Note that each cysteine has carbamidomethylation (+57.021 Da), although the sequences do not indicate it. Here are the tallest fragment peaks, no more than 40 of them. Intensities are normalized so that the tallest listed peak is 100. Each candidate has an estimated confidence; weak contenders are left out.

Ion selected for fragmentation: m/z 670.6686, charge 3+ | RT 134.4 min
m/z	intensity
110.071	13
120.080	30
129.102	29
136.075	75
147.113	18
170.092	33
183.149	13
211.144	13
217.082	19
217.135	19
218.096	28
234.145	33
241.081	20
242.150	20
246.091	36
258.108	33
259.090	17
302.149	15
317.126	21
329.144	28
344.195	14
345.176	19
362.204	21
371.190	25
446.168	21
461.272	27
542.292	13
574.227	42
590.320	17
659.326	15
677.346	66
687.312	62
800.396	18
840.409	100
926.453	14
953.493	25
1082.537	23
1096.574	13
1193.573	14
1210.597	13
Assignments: y1 (147.113); y2 (234.145); y3 (362.204); y4 (461.272); y5 (590.320); y6 (677.346); y7 (840.409); y8 (953.493); y9 (1082.537); y10 (1210.597); b2 (246.091); b3 (317.126); b4 (446.168); b5 (574.227); b6 (687.312); b7 (800.396); y1-H2O (129.102); y3-H2O (344.195); y3-NH3 (345.176); y10-NH3 (1193.573); a2 (218.096); int. SQ[Deamidated] (217.082); int. QI (242.150); int. EQ (258.108); int. AEQ (329.144); int. EQI (371.190); immonium Y (136.075)
Hits:
1. NMAEQIIQEIYSQ[Deamidated]VQSK - 98%
PTMs: deamidation on Q13; Error: +3.2 ppm; Share of listed intensity explained: 79%; From protein: Transketolase (Tkt, P40142); Residues: 265-281; Species: Mus musculus; Precursor neutral mass: 2008.984 Da

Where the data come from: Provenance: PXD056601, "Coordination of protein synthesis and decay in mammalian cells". Source organism: Mus musculus. Enzymatic digestion was performed using trypsin. Note that the data were acquired on Orbitrap Exploris 480 with HCD fragmentation.